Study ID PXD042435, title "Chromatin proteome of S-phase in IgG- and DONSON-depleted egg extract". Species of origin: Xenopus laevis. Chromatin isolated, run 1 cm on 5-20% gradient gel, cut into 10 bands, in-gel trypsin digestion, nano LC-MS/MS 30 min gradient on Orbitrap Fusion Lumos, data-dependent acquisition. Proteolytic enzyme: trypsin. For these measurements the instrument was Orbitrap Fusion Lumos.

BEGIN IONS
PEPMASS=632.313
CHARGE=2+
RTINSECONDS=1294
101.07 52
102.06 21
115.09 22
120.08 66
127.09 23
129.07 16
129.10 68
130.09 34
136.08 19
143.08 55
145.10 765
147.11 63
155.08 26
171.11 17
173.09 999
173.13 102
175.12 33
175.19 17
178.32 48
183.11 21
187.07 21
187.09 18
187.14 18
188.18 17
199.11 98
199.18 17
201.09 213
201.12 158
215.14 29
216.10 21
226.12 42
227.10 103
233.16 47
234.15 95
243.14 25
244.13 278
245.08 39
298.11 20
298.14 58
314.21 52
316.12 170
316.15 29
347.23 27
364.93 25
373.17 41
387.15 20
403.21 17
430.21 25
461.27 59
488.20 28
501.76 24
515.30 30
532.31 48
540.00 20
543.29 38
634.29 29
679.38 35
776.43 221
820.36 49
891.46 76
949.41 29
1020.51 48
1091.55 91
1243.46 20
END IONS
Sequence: TAAEDPFANLSK [high]
Modified residues: none
Chemical formula: C55H86N14O20
Matched intensity: 79%
Bond coverage: 10 of 11
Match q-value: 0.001
Neutral mass: 1262.611 Da
Order taken from the database: T1-A2
Fragment assignments: 173.09 = b2 | 145.10 = a2 | 244.13 = b3 | 776.43 = y7 | 201.09 = AE internal | 316.12 = AED internal | 201.12 = LS internal | 173.13 = LS-CO internal | 234.15 = y2 | 1091.55 = y10 | 891.46 = y8 | 129.10 = y1-H2O | 120.08 = imm F | 147.11 = y1 | 461.27 = y4 | 143.08 = AA internal | 532.31 = y5 | 1020.51 = y9 | 226.12 = b3-H2O | 373.17 = b4 | 245.08 = ED internal | 679.38 = y6 | 130.09 = y1-NH3 | 488.20 = b5 | 347.23 = y3 | 155.08 = b2-H2O | 430.21 = PFAN internal | 501.76 = y9-H2O^2 | 115.09 = AA-CO internal | 102.06 = imm E | 183.11 = LS-H2O internal | 387.15 = AAED internal | 298.11 = AED-H2O internal